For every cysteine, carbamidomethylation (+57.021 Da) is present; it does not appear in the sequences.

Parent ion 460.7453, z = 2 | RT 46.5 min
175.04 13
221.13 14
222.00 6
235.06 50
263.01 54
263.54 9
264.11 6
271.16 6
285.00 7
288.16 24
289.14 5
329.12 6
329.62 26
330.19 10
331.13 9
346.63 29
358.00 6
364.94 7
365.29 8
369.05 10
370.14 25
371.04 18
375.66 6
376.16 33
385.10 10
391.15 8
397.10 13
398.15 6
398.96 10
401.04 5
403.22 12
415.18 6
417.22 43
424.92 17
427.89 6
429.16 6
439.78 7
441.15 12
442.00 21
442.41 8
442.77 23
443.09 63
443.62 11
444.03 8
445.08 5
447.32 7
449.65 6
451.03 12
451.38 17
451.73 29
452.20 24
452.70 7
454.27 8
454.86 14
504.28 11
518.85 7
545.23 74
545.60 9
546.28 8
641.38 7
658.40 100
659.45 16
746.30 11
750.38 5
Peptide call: DFLQELR 0.99
Bonds covered: 6 of 6; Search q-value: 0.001; From protein: Rootletin (Crocc, Q8CJ40); Location: 1506-1512; Stretches of unproven order: none
Explained peaks:
- y_1, 175.04
- a_2, 235.06
- b_2, 263.01
- y_2-NH3, 271.16
- y_2, 288.16
- y_5(2+), 329.62
- b_3, 376.16
- y_6(2+), 403.22
- y_3, 417.22
- precursor-H2O(2+), 451.73
- b_4, 504.28
- y_4, 545.23
- y_5-NH3, 641.38
- y_5, 658.40
- y_5 isotope, 659.45
- b_6, 746.30

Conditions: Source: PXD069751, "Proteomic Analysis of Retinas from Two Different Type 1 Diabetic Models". The biological source of the sample is Mus musculus. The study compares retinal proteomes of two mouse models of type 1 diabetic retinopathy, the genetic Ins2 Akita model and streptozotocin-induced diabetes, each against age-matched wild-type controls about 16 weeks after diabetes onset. Protease used: trypsin. These are CID spectra acquired on Orbitrap Eclipse. Fragment m/z values are accurate only to about 0.5.